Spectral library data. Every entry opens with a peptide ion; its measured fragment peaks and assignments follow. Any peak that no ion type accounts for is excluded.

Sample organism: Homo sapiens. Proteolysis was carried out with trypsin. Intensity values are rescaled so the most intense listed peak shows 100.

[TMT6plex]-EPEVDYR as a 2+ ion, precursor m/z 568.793
799.410 ... 26 = b(5)+
585.310 ... 11 = b(3)+
359.213 ... 33 = b(1)+
338.182 ... 100 = y(2)+
331.218 ... 23 = a(1)+
230.170 ... 25 = whole tag
227.103 ... 10 = internal-PE
199.108 ... 6 = internal-PE-CO
175.119 ... 33 = y(1)+
158.093 ... 8 = y(1)-NH3+
136.076 ... 20 = imm(Y)
Estimated probability: 95%